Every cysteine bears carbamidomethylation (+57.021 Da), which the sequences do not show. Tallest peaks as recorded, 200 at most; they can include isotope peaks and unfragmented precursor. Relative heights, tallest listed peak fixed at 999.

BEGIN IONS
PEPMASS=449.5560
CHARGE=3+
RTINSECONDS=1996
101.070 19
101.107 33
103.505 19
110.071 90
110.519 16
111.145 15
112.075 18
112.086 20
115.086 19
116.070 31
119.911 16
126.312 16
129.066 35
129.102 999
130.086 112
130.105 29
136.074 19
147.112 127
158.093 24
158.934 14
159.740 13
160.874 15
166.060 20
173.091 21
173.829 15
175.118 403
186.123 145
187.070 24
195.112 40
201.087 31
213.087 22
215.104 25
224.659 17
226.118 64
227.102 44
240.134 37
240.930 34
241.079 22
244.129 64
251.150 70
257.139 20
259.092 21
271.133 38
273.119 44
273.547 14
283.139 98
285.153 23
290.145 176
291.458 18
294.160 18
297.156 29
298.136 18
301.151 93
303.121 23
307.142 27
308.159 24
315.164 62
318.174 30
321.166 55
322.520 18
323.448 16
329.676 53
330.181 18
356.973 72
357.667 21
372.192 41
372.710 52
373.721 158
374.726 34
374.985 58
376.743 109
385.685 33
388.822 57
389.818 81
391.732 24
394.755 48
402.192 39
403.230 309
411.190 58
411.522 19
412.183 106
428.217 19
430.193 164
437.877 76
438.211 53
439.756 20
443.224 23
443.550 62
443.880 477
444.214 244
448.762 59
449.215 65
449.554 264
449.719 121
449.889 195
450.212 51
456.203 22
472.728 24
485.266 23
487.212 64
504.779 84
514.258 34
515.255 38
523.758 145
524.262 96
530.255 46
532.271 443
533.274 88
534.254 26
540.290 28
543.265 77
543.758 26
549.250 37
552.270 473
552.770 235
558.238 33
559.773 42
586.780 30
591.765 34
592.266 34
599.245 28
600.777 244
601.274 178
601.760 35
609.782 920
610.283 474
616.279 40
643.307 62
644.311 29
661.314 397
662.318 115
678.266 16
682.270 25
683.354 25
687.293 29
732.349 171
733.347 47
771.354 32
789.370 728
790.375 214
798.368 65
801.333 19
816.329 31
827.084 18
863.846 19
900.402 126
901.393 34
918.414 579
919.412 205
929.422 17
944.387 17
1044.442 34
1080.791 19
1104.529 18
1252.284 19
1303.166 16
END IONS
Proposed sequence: KDGKEGAEEIDR, 0.99
Chemical formula: C54H91N17O23
Error: -0.9 ppm
Matched intensity: 67%
Species: Homo sapiens
Observed mass: 1345.646 Da
Order not fixed by the main ion series: none
Fragment annotation:
101.07 int GA-CO
101.11 a1
112.09 imm. R-NH3
129.07 int GA
158.09 y1-NH3
173.09 int AE-CO
175.12 y1
186.12 int GK
187.07 int EG
201.09 int AE
226.12 b2-H2O
227.10 b2-NH3
244.13 b2
259.09 int EE
271.13 b5-NH3 2+
273.12 y2-NH3
283.14 b3-H2O
290.15 y2
297.16 int GKE-H2O
301.15 b3
308.16 b6 2+
315.16 int GKE
403.23 y3
430.19 int DGKE
443.55 p-H2O 3+
443.88 p-NH3 3+
444.21 p-NH3 3+ iso1
449.55 p 3+
449.89 p 3+ iso1
514.26 y4-H2O
523.76 y9 2+
524.26 y9 2+ iso1
532.27 y4
533.27 y4 iso1
543.27 y10-H2O 2+
543.76 y10-NH3 2+
552.27 y10 2+
552.77 y10 2+ iso1
586.78 b11 2+
600.78 y11-H2O 2+
601.27 y11-H2O 2+ iso1
609.78 y11 2+
610.28 y11 2+ iso1
643.31 y5-H2O
644.31 y5-H2O iso1
661.31 y5
662.32 y5 iso1
732.35 y6
733.35 y6 iso1
789.37 y7
790.38 y7 iso1
798.37 b8-NH3
900.40 y8-H2O
901.39 y8-NH3
918.41 y8
919.41 y8 iso1

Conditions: Species: Homo sapiens. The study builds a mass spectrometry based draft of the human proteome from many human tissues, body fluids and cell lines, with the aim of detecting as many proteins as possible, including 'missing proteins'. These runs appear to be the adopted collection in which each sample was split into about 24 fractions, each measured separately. Proteins were digested with trypsin. Fragment ions were generated by HCD.